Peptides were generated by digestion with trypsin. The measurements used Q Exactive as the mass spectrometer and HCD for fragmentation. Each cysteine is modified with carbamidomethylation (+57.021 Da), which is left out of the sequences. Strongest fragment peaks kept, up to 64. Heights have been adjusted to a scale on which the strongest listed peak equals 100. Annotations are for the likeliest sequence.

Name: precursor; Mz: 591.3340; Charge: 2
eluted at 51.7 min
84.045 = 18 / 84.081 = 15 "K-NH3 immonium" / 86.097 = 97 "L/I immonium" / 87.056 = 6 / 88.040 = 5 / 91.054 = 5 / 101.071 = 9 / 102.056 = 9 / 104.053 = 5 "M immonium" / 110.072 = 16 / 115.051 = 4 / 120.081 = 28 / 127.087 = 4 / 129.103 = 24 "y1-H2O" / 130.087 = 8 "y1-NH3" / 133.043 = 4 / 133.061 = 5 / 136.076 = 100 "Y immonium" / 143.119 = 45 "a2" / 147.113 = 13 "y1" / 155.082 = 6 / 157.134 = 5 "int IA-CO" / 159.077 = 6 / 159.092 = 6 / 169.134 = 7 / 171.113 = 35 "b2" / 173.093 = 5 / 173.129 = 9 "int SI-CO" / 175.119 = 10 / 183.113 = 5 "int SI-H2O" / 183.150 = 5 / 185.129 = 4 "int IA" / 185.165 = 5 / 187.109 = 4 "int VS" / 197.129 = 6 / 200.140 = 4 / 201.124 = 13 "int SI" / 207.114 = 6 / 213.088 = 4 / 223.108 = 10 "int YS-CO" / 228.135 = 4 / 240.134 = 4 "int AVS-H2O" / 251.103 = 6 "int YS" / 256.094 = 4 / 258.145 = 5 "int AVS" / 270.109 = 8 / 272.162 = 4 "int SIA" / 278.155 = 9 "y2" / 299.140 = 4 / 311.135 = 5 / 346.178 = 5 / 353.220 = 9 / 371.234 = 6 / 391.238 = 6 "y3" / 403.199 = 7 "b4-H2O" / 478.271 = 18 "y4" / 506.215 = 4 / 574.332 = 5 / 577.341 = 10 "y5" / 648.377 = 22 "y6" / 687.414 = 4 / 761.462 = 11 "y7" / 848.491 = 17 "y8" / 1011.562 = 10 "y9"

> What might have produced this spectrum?
1. VAYSIAVSLMK - 0.99

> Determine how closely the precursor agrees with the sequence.
The expected m/z is 591.3336, making the error +0.7 ppm.

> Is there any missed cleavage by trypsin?
None were missed.